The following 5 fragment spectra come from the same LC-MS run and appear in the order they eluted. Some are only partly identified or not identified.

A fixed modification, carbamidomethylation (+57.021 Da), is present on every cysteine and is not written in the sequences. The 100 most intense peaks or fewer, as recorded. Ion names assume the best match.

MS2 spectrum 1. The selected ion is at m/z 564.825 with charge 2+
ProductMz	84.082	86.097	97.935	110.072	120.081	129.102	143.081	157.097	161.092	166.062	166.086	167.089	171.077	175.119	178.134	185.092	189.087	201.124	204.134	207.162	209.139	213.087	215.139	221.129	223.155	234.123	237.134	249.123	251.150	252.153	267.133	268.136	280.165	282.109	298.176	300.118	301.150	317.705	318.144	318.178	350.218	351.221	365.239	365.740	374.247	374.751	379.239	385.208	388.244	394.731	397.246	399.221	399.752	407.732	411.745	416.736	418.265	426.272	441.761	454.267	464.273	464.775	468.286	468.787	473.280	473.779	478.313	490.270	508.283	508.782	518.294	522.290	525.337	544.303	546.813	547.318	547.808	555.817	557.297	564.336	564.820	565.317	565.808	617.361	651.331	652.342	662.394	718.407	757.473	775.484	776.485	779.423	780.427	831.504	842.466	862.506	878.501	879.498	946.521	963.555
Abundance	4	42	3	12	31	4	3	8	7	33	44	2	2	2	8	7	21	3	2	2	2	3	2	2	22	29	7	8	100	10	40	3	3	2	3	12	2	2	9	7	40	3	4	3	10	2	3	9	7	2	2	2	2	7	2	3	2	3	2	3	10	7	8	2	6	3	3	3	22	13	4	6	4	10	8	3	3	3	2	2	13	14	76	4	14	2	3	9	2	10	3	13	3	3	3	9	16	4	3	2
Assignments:
84.082 K-NH3 immonium
86.097 L/I immonium
110.072 H immonium
120.081 F immonium
157.097 PS-CO internal
161.092 ST-CO internal
166.086 y(1)
167.089 y(1) 13C
171.077 ST-H2O internal
185.092 PS internal
189.087 ST internal
201.124 SI internal
209.139 HV-CO internal
223.155 a(2)
237.134 HV internal
249.123 y(2)-H2O
251.150 b(2)
252.153 b(2) 13C
267.133 y(2)
268.136 y(2) 13C
280.165 PSI-H2O internal
298.176 PSI internal
350.218 b(3)
351.221 b(3) 13C
379.239 b(7)-H2O 2+
385.208 PSIS internal
388.244 b(7) 2+
426.272 KPSI internal
473.280 b(9)-H2O 2+
473.779 b(9)-H2O 2+ 13C
478.313 b(4)
508.283 y(9) 2+
508.782 y(9) 2+ 13C
555.817 precursor-H2O 2+
564.820 precursor 2+
565.317 precursor 2+ 13C
651.331 y(6)
662.394 b(6)
757.473 b(7)-H2O
775.484 b(7)
776.485 b(7) 13C
779.423 y(7)
780.427 y(7) 13C
862.506 b(8)
878.501 y(8)
879.498 y(8) 13C
946.521 b(9)-NH3
963.555 b(9)
Possible sequences: {"LHVKPSISTF": "very strong"}
Calculated mass: 1127.6339 Da; Cleavages seen: 8 of 9; Protein: Vitellogenin (NEMVEDRAFT_v1g205229, A7S177); Measured neutral mass: 1127.635 Da

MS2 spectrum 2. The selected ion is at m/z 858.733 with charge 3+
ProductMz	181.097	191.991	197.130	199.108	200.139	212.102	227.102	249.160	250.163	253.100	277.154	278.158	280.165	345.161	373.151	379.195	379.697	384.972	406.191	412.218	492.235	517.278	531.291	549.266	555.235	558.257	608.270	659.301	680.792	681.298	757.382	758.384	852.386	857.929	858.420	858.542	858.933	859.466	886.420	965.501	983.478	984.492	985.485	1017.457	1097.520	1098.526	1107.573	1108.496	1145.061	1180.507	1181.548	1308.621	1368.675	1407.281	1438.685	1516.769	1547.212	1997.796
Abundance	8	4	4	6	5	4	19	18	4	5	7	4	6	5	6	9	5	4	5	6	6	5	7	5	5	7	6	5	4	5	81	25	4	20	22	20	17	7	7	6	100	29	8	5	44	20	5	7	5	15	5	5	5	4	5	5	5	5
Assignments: no assignments
Possible sequences: none found
Measured neutral mass: 2573.177 Da

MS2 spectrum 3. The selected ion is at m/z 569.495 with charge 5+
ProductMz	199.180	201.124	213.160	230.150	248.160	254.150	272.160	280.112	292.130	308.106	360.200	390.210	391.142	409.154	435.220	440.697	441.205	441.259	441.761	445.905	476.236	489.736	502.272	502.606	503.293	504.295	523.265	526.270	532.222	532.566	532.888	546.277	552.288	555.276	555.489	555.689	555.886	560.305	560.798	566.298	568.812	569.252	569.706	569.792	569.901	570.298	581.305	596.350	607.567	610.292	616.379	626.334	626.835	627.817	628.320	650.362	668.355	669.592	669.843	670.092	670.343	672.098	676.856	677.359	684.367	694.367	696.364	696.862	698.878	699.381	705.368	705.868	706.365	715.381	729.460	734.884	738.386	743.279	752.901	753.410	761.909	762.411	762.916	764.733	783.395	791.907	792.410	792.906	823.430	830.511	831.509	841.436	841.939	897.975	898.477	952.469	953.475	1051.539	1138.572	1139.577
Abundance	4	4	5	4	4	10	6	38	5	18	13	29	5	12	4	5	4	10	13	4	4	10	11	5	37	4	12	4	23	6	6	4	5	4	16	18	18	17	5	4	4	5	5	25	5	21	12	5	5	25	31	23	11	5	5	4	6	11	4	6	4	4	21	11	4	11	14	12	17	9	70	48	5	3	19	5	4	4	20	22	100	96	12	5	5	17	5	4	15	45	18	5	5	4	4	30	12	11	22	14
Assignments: no assignments
Possible sequences: none found
Measured neutral mass: 2842.439 Da

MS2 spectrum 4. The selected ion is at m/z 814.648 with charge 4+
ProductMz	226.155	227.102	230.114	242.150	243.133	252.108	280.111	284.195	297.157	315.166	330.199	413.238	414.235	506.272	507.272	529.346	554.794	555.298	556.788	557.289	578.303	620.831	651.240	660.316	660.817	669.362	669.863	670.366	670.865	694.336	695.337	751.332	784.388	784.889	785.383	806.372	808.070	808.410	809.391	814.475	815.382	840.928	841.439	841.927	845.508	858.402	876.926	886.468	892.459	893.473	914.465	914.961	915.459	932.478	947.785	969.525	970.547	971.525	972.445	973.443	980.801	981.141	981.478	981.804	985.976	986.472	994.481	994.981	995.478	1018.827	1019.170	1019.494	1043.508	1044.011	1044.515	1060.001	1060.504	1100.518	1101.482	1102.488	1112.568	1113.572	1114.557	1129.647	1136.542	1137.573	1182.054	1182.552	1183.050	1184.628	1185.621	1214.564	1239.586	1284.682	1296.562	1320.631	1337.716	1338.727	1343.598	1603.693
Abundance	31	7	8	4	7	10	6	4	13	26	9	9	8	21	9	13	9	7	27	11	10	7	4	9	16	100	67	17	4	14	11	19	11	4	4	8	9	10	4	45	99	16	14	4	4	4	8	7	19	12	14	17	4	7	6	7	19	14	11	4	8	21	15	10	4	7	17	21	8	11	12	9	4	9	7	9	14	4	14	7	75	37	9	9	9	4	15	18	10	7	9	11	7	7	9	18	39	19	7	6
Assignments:
226.155 PK internal
227.102 PE internal
242.150 QL internal
252.108 NH internal
297.157 b(3)-H2O
315.166 b(3)
414.235 b(4)
529.346 y(4)
556.788 y(9) 2+
557.289 y(9) 2+ 13C
620.831 y(10) 2+
669.362 y(11) 2+
669.863 y(11) 2+ 13C
670.366 y(11) 2+ 13C2
670.865 y(11) 2+ 13C3
784.388 y(13) 2+
784.889 y(13) 2+ 13C
840.928 y(14) 2+
886.468 y(7)
892.459 b(8)
914.465 y(15) 2+
914.961 y(15) 2+ 13C
915.459 y(15) 2+ 13C2
947.785 y(23) 3+
980.801 y(24) 3+
981.141 y(24) 3+ 13C
981.478 y(24) 3+ 13C2
981.804 y(24) 3+ 13C3
985.976 y(16)-NH3 2+
986.472 y(16)-NH3 2+ 13C
994.481 y(16) 2+
994.981 y(16) 2+ 13C
995.478 y(16) 2+ 13C2
1060.001 y(17) 2+
1060.504 y(17) 2+ 13C
1112.568 y(9)
1113.572 y(9) 13C
1182.054 y(19) 2+
1182.552 y(19) 2+ 13C
1183.050 y(19) 2+ 13C2
1337.716 y(11)
1338.727 y(11) 13C
Possible sequences: {"NSIVLNHNPFMCFIDDPKPEQNDQLIR selected as M+1": "strong"}
Calculated mass: 3253.5649 Da; Cleavages seen: 13 of 26; Protein: Choline/carnitine acyltransferase domain-containing protein (NEMVEDRAFT_v1g167183, A7S6T0); Measured neutral mass: 3254.563 Da (M+1 peak)

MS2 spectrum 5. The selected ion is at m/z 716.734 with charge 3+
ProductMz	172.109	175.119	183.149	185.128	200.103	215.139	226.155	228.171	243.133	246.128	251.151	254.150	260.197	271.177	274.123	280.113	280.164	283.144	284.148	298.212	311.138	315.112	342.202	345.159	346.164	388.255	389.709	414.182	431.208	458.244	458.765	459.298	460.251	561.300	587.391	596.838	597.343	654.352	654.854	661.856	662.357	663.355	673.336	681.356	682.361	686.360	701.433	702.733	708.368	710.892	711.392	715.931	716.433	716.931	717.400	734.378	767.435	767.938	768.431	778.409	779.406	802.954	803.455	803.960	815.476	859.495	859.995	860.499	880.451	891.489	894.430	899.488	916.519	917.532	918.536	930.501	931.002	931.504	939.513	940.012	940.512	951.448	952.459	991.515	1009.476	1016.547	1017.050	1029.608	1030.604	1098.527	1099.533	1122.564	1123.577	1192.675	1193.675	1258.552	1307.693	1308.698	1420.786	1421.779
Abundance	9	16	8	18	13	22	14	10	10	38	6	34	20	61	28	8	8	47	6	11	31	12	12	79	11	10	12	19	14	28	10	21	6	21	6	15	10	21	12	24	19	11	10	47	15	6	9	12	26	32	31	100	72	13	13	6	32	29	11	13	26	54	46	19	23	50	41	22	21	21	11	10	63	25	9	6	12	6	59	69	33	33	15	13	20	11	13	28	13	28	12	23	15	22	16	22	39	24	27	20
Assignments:
172.109 AQ-CO internal
185.128 LA internal
200.103 AQ internal
215.139 LT internal
246.128 CL-CO internal
254.150 b(2)-NH3
260.197 y(2)
271.177 b(2)
274.123 CL internal
298.212 LAL internal
342.202 LLD internal
345.159 CLA internal
346.164 CLA internal 13C
388.255 y(3)
414.182 b(3)-NH3
431.208 b(3)
458.244 CLAL internal
458.765 y(8) 2+
459.298 y(4)
587.391 y(5)
596.838 y(10) 2+
597.343 y(10) 2+ 13C
654.352 y(11) 2+
654.854 y(11) 2+ 13C
701.433 y(6)
710.892 y(12) 2+
711.392 y(12) 2+ 13C
767.435 y(13) 2+
767.938 y(13) 2+ 13C
802.954 y(14) 2+
803.455 y(14) 2+ 13C
803.960 y(14) 2+ 13C2
815.476 y(7)
859.495 y(15) 2+
859.995 y(15) 2+ 13C
860.499 y(15) 2+ 13C2
899.488 y(8)-NH3
916.519 y(8)
930.501 y(16)-H2O 2+
931.002 y(16)-NH3 2+
931.504 y(16)-NH3 2+ 13C
939.513 y(16) 2+
940.012 y(16) 2+ 13C
940.512 y(16) 2+ 13C2
1016.547 y(17)-NH3 2+
1017.050 y(17)-NH3 2+ 13C
1029.608 y(9)
1030.604 y(9) 13C
1192.675 y(10)
1193.675 y(10) 13C
1307.693 y(11)
1308.698 y(11) 13C
1420.786 y(12)
1421.779 y(12) 13C
Possible sequences: {"VK[Carbamyl]CLALLDYLTNNKAQLK": "moderate", "[Carbamyl]-VKCLALLDYLTNNKAQLK": "very weak"}
These differ only in where the modification sits.
Protein: Vitellogenin (NEMVEDRAFT_v1g205229, A7S177); Measured neutral mass: 2147.180 Da

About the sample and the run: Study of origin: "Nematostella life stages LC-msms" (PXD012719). The sample derives from Nematostella vectensis. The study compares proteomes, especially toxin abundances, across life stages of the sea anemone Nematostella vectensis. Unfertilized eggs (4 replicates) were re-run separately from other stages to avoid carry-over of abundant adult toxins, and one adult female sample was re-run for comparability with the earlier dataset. Digestion was done with trypsin. Instrument = Q Exactive; fragmentation = HCD.